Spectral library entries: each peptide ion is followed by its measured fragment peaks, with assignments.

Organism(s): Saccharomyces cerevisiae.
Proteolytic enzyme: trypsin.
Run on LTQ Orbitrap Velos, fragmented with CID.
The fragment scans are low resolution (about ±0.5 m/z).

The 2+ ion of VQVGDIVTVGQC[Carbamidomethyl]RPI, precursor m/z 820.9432
385.24 5 y(3)
468.19 4
481.19 2 b(5)-H2O
484.19 6
496.27 2
499.29 4 b(5)
502.28 3
544.23 2
545.29 12 y(4)
567.31 5
584.35 3 a(6)
585.40 2
594.33 3 b(6)-H2O
595.28 5 b(6)-NH3
612.39 9 b(6)
656.32 2 y(5)-NH3
657.32 3
666.35 6
673.39 11 y(5)
674.36 3 y(5) iso1
681.15 4
684.46 4
693.37 2 b(7)-H2O
694.38 2 b(7)-NH3
695.32 5
698.09 3
707.18 9 y(13)²⁺ or b(13)²⁺
708.00 3
711.39 14 b(7)
712.50 3 b(7) iso1
713.40 4 y(6)-NH3
714.54 3
730.38 100 y(6)
731.35 14 y(6) iso1
762.48 3
765.51 2
777.38 3
785.23 3
789.27 3
790.24 4
794.50 2 b(8)-H2O
829.42 21 y(7)
830.40 3 y(7) iso1
893.48 13 b(9)-H2O
894.47 6
911.45 18 b(9)
912.60 5 b(9) iso1
930.47 67 y(8)
931.44 12 y(8) iso1
950.50 3 b(10)-H2O
968.47 2 b(10)
1029.55 33 y(9)
1030.56 8 y(9) iso1
1096.60 5 b(11)
1097.62 3 b(11) iso1
1142.67 6 y(10)
1143.71 3 y(10) iso1
1185.66 2
1257.75 3 y(11)
1314.68 14 y(12)
1315.67 3 y(12) iso1
1412.71 9 b(13)
1413.75 15 y(13)
1414.71 3 y(13) iso1
Probability correct: 99%